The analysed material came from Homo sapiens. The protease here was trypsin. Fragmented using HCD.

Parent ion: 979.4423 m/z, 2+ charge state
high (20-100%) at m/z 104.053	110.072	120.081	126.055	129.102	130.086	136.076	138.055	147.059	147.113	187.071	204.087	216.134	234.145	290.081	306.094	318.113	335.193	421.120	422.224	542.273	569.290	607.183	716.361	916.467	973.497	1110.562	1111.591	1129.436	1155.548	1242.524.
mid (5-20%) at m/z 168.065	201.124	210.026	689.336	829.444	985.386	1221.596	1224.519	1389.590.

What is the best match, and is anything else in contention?
[Carbamyl]-GEMMDLQHGSLFFSTSK [99%]

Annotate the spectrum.
104.05 = imm. M, 110.07 = imm. H, 120.08 = imm. F, 129.10 = y1-H2O, 130.09 = y1-NH3, 147.11 = y1, 201.12 = internal-SL, 216.13 = y2-H2O, 234.15 = y2, 335.19 = y3, 422.22 = y4, 569.29 = y5, 607.18 = b5, 716.36 = y6, 829.44 = y7, 973.50 = y9, 985.39 = b8, 1110.56 = y10, 1129.44 = b10, 1221.60 = y11-NH3, 1224.52 = b11-H2O, 1242.52 = b11, 1389.59 = b12

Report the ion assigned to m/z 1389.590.
Peak m/z 1389.590 -> b12: the first 12 residues (GEMMDLQHGSLF), charge 1+.

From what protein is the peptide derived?
L-lactate dehydrogenase C chain (LDHC, P07864), residues 60 to 76.

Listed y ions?
y1, y2, y3, y4, y5, y6, y7, y9 and y10.

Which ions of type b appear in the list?
b5, b8, b10, b11 and b12.